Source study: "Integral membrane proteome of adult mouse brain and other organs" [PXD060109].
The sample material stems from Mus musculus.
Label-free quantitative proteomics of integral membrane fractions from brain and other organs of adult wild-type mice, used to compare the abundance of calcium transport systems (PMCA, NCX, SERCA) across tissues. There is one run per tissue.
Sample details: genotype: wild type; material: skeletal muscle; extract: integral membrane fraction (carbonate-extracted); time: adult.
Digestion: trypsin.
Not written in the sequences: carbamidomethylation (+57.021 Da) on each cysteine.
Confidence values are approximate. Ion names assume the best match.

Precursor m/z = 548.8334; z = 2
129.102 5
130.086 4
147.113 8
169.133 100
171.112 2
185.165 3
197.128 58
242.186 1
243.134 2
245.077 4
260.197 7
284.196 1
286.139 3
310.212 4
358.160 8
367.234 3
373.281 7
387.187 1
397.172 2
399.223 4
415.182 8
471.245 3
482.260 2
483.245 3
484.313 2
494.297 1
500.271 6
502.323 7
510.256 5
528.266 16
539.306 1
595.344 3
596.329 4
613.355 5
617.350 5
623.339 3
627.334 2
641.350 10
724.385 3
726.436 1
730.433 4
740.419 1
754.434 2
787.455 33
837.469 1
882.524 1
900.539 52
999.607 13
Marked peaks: [(129.102, "y1-H2O"), (130.086, "y1-NH3"), (147.113, "y1"), (169.133, "a2"), (171.112, "internal-IG"), (197.128, "b2"), (242.186, "y2-H2O"), (243.134, "internal-EL"), (245.077, "internal-DE"), (260.197, "y2"), (284.196, "internal-IGL"), (286.139, "internal-GLD"), (310.212, "b3"), (358.160, "internal-LDE"), (367.234, "b4"), (373.281, "y3"), (399.223, "internal-IGLD"), (415.182, "internal-GLDE"), (471.245, "internal-LDEL"), (484.313, "y4-H2O"), (502.323, "y4"), (595.344, "b6"), (617.350, "y5"), (724.385, "b7"), (730.433, "y6"), (787.455, "y7"), (837.469, "b8"), (882.524, "y8-H2O"), (900.539, "y8"), (999.607, "y9")]
Top hit: PVIGLDELLK, 99%
Mods: none
Elemental formula: C51H89N11O15
Mass error: -1.6 ppm
Intensity explained: 84%
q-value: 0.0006
Protein match: Sarcoplasmic/endoplasmic reticulum calcium ATPase 1 (Atp2a1, Q8R429)
Location: 976-985
Termini: one end was not made by the enzyme
Order not fixed by the main ion series: none